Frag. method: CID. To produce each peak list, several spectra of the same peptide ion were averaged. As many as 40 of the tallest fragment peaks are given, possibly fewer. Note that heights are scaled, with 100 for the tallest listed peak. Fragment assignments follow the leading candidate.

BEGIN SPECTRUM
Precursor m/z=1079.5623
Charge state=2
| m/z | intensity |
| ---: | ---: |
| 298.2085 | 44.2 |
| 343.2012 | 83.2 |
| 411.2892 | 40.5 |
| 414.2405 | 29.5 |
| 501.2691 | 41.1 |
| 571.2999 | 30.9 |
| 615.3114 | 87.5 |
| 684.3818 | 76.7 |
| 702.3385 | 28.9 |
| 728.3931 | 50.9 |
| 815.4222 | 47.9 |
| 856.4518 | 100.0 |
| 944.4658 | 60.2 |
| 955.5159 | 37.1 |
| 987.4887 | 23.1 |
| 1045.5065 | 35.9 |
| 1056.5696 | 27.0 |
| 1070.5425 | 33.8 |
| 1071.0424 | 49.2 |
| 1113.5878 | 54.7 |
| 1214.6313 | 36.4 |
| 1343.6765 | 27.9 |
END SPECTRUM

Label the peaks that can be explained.
ion	m/z
b3	298.2085
y3	343.2012
b4	411.2892
y4	414.2405
y5	501.2691
y6	615.3114
b7	684.3818
y7	728.3931
b8	815.4222
y8	856.4518
b9	944.4658
y9	955.5159
y19++	987.4887
b10	1045.5065
y10	1056.5696
precursor-H2O++	1070.5425
precursor-NH3++	1071.0424
y11	1113.5878
y12	1214.6313
y13	1343.6765

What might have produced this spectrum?
AILISDAMETGTVQINSAPAR
Assignment confidence: 99%

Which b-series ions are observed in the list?
b3, b4, b7, b8, b9 and b10.

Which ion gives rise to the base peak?
m/z 856.4518 represents y8, namely the last 8 residues (QINSAPAR), charge 1+.

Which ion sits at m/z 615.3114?
The peak at m/z 615.3114 comes from y6, that is, the last 6 residues (NSAPAR), charge 1+.